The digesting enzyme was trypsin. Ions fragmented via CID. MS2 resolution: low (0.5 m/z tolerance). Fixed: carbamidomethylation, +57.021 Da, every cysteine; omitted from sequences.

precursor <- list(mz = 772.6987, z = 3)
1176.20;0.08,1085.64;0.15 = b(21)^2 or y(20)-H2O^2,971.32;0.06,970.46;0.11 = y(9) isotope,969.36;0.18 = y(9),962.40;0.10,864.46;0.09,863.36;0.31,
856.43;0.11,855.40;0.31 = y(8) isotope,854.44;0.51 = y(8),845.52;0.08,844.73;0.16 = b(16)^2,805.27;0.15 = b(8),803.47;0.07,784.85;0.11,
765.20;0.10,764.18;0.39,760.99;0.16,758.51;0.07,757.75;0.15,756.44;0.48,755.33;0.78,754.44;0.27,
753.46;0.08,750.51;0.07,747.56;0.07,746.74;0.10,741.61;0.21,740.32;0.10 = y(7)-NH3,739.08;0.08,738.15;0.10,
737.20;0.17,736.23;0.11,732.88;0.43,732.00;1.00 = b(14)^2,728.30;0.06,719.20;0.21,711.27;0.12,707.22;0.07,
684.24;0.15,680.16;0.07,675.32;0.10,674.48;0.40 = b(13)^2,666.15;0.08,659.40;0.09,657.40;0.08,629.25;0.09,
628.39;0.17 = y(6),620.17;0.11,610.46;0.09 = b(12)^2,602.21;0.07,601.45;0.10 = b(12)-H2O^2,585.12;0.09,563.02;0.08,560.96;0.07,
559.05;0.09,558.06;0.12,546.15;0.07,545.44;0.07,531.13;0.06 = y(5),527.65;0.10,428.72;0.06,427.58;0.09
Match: GASHISHDPSTEQDPEPVDAVK, very likely
Modified residues: none
Calculated monoisotopic mass: 2315.0666 Da
Intensity explained: 33%
Backbone bonds with an ion: 6 of 21
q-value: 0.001
Stretches of unproven order: G1-D8, P9-E12, P15-E16, V18-K22